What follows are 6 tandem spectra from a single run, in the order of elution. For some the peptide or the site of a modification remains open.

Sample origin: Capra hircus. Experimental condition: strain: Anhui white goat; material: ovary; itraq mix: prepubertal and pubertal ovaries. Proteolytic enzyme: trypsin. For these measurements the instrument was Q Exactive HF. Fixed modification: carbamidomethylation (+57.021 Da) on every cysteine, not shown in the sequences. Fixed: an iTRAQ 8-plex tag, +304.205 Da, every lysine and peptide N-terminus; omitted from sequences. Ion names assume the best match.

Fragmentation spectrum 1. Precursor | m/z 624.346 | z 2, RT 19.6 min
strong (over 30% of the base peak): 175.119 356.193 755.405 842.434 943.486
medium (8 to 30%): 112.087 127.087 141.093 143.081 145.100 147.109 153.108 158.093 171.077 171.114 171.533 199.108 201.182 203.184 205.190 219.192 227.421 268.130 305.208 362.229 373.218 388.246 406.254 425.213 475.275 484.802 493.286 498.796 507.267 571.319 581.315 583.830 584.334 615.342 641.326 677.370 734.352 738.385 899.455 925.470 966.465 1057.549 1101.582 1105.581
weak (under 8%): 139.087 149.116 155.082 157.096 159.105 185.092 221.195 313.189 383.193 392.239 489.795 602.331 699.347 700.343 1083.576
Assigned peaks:
755.405 → y7
842.434 → y8
175.119 → y1
356.193 → y3-NH3
406.254 → b1
373.218 → y3
615.342 → prec-H2O²⁺
571.319 → y5
493.286 → b2
112.087 → imm(R-NH3)
475.275 → b2-H2O
677.370 → b4
158.093 → y1-NH3
641.326 → y6-NH3
738.385 → y7-NH3
383.193 → internal PSPT
Best candidate: TSPSPTPTR
Chance of being right: 0.60

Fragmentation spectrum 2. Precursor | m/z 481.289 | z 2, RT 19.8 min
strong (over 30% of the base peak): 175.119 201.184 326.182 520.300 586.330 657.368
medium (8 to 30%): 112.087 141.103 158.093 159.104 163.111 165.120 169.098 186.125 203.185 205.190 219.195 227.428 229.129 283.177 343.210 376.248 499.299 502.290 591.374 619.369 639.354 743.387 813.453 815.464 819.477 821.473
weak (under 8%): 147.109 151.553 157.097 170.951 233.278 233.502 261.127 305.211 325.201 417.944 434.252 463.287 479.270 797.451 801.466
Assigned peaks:
175.119 → y1
326.182 → y3-NH3
520.300 → b3
586.330 → y6
343.210 → y3
376.248 → b1
619.369 → b4
591.374 → a4
112.087 → imm(R-NH3)
169.098 → internal PA
158.093 → y1-NH3
141.103 → internal PA-CO
499.299 → y5
229.129 → y2-NH3
502.290 → b3-H2O
325.201 → y3-H2O
157.097 → internal GV
305.211 → intact tag
463.287 → b2
Best candidate: ASGVPAR
Chance of being right: 0.50

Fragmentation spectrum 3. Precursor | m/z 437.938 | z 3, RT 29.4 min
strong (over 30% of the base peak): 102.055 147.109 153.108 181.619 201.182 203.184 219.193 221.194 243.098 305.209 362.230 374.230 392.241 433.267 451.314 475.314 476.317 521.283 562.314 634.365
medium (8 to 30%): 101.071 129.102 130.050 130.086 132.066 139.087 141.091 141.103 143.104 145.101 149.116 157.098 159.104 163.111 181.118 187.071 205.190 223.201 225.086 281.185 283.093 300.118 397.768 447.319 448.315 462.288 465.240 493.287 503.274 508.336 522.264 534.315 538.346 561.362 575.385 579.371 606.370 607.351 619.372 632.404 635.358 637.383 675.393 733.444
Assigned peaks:
362.230 → b1
451.314 → y1
433.267 → b2
508.336 → y2
Best candidate: GARNTGK
Chance of being right: 0.30

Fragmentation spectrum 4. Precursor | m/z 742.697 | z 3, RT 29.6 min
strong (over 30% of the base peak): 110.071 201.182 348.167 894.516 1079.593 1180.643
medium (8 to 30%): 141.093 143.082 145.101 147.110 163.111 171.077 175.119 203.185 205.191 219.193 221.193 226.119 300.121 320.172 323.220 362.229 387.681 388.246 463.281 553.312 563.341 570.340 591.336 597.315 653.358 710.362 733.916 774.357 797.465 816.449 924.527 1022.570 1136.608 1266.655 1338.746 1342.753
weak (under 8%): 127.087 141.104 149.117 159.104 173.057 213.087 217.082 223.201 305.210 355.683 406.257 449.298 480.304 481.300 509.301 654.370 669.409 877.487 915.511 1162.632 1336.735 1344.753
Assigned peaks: none made
Best candidate: not identified
A peptide near this m/z would explain some peaks: TGQPGAVGPAGIR (2+, m/z 742.93): y1 175.119, b2 463.281, y6 570.340, y7 669.409, y9 797.465, b6 816.449, y10 894.516, y11 1022.570, y12 1079.593

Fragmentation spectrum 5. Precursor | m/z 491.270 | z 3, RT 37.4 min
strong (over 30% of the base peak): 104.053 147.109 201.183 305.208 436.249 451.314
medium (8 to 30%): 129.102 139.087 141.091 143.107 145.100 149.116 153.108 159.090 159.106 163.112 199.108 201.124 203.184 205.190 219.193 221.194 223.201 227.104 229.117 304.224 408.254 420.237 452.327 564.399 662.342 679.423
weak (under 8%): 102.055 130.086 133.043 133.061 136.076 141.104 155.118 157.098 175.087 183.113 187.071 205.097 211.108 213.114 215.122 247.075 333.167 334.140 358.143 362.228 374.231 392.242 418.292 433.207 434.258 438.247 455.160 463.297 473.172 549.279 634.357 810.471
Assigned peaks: none made
Best candidate: unknown

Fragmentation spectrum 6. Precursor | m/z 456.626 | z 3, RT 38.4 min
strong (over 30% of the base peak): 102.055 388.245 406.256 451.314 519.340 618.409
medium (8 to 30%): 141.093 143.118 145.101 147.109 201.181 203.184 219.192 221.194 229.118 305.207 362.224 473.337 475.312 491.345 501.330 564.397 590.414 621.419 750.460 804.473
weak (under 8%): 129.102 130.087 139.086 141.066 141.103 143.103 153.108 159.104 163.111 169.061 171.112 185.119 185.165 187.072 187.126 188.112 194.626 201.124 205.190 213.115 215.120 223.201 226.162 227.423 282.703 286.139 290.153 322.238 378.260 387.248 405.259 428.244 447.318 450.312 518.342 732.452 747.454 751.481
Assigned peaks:
519.340 → b2
451.314 → y1
406.256 → b1
102.055 → imm(E)
618.409 → b3
501.330 → b2-H2O
491.345 → a2
621.419 → y3
143.118 → internal GL-CO
804.473 → b5
590.414 → a3
750.460 → y4
564.397 → y2
229.118 → internal VE
732.452 → y4-H2O
187.072 → internal EG
201.124 → internal VE-CO
747.454 → b4
169.061 → internal EG-H2O
286.139 → internal VEG
171.112 → internal GL
378.260 → a1
282.703 → y2²⁺
226.162 → y1²⁺
Best candidate: TLVEGLK
Chance of being right: 0.85
Share of listed intensity explained: 59%